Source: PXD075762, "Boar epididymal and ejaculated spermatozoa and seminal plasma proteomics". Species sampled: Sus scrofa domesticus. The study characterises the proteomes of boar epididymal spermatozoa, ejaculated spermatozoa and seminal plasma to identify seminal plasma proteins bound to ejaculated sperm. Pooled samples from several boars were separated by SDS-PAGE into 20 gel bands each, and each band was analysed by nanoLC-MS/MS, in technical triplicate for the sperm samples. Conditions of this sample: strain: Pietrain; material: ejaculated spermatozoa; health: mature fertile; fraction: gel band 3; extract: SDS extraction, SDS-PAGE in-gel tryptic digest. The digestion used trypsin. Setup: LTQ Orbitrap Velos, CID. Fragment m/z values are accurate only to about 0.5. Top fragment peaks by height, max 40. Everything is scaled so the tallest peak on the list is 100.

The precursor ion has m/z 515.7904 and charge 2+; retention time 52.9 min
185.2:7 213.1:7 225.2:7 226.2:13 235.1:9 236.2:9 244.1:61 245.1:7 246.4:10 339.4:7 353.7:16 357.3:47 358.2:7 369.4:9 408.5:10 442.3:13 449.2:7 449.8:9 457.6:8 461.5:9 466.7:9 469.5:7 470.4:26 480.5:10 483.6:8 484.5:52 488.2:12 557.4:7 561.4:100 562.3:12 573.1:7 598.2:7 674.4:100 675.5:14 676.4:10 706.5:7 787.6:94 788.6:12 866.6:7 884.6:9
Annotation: 226.2 = b2-18; 244.1 = b2; 246.4 = y2; 339.4 = b3-18; 357.3 = b3; 358.2 = b3 iso1; 442.3 = a4; 470.4 = b4; 557.4 = b5; 561.4 = y5; 562.3 = y5 iso1; 674.4 = y6; 675.5 = y6 iso1; 787.6 = y7; 788.6 = y7 iso1; 866.6 = b8-18; 884.6 = b8
Top candidate: DQLLSEVVK (near certain, 98%)
PTMs: none
Chemical formula: C45H79N11O16
Theoretical neutral mass: 1029.5706 Da
Neutral mass: 1029.566 Da
Residues whose order the peaks leave open: D1-Q2, E6-V7